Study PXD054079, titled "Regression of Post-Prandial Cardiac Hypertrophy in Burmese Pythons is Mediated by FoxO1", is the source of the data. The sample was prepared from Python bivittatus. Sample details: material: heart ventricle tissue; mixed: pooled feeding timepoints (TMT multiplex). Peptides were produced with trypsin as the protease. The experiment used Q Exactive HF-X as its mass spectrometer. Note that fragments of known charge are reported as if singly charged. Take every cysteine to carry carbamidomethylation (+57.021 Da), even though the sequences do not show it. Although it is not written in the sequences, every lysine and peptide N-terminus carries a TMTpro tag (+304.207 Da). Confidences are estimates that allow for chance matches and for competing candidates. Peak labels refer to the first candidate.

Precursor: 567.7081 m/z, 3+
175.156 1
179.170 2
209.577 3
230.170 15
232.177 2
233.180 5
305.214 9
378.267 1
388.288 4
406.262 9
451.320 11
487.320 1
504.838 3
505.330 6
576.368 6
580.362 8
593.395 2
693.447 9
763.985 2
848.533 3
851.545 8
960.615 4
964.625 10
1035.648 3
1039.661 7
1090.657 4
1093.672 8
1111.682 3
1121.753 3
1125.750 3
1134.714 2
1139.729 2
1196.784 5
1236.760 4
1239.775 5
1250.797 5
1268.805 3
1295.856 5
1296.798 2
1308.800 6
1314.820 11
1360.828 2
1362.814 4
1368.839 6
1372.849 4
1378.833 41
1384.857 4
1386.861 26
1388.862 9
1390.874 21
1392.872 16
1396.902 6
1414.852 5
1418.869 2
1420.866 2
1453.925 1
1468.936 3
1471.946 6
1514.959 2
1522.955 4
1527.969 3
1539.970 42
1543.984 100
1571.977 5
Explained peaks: 451.320 y1 +K, 580.362 y2 +E, 693.447 y3 +L, 1125.750 y4 +K, 1196.784 y5 +A, 1295.856 y6 +V, 406.262 b1 +T, 505.330 b2 +V, 576.368 b3 +A, 504.838 b4(2+) +K, 1121.753 b5 +L, 1250.797 b6 +E, 487.320 b2-H2O, 378.267 a1, 305.214 intact tag
Suggested sequence: TVAKLEK, 90%
Modified residues: only the fixed ones; Error: +0.4 ppm; Matched intensity: 16%; Backbone bonds with an ion: 6 of 6; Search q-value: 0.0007; Protein match: Tropomyosin alpha-1 chain isoform X1 (LOC103049418, A0A9F2R1H3); Protein's organism: Python bivittatus; Observed mass: 1700.102 Da